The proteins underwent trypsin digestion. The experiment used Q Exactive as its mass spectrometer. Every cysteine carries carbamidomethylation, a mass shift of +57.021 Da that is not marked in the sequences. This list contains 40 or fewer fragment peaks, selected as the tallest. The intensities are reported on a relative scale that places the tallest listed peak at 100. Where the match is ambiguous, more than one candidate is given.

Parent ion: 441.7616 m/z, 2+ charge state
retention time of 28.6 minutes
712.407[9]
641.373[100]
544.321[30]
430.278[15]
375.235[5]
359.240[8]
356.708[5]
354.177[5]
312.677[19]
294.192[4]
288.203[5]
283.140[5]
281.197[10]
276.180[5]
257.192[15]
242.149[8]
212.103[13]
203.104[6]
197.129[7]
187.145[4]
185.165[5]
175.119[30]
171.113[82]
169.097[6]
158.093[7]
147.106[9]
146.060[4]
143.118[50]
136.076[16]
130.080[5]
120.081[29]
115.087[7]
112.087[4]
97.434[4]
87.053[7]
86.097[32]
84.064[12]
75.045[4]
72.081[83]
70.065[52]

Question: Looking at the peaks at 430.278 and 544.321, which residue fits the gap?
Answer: It works out to 114.043, which fits asparagine (N) (residue mass 114.043).

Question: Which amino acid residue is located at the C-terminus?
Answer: R = arginine.

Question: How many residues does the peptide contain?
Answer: Number of residues: 9.

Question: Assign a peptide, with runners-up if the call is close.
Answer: VAAPNAALR (99%)

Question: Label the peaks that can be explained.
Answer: [(641.373, "y6"), (72.081, "Imm-V"), (171.113, "b2"), (70.065, "Imm-P"), (143.118, "a2"), (86.097, "Imm-L/I"), (175.119, "y1"), (544.321, "y5"), (312.677, "y6-17^2"), (430.278, "y4"), (212.103, "int(PN)"), (712.407, "y7"), (242.149, "b3"), (359.240, "y3"), (158.093, "y1-17"), (169.097, "int(AP)"), (354.177, "int(AAPN)"), (283.140, "int(APN)"), (288.203, "y2"), (356.708, "y7^2"), (112.087, "Imm-R-17")]

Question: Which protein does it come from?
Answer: Acyl-CoA dehydrogenase family member 11 (LOC112295055, A0A2K1J1Y7, Physcomitrium patens), residues 763 to 771.

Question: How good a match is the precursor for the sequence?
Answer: The error is +0.4 ppm, given a calculated m/z of 441.7614.

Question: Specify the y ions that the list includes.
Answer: y1, y2, y3, y4, y5, y6 and y7.